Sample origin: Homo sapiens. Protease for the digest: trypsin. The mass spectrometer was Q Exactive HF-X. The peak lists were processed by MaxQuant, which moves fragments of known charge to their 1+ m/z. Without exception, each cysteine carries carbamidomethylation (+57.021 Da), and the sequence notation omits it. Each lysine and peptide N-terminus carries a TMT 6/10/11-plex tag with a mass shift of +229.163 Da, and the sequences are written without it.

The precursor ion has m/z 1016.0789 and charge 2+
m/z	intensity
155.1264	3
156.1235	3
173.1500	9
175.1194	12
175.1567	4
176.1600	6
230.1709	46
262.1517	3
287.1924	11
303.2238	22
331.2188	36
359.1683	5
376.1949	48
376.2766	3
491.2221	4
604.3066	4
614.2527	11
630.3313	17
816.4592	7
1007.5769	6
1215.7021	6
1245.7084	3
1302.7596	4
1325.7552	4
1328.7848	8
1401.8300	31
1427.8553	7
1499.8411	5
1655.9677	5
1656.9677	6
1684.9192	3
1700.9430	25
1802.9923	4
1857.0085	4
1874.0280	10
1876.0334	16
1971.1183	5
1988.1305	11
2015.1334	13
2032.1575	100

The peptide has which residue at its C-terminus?
R, arginine.

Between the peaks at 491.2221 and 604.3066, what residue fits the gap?
That is a gap of 113.0845, so it matches leucine or isoleucine (L/I) (residue mass 113.0841).

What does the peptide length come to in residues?
14 residues.

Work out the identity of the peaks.
y1 +R	175.1194
y2 +S	262.1517
y3 +N	376.1949
y4 +D	491.2221
y5 +L	604.3066
y7 +LV	816.4592
y9 +KE	1302.7596
y10 +V	1401.8300
y13 +PSD	1700.9430
b1 +T	331.2188
b4 +PSD	630.3313
b7 +VKE	1215.7021
b8 +L	1328.7848
b9 +V	1427.8553
b11 +LD	1655.9677
y3-NH3	359.1683
y11-NH3	1499.8411
a1	303.2238
whole tag	230.1709
b11 M+1	1656.9677

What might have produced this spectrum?
TPSDVKELVLDNSR (0.99)

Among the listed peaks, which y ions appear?
y1, y2, y3, y4, y5, y7, y9, y10 and y13.

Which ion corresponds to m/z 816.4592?
The ion y7 accounts for m/z 816.4592: the last 7 residues (LVLDNSR), charge 1+.

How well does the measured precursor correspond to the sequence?
The mass error is +0.9 ppm, as the calculated m/z is 1016.0780.

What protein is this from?
Acidic leucine-rich nuclear phosphoprotein 32 family member A (ANP32A, P39687), residues 15 to 28.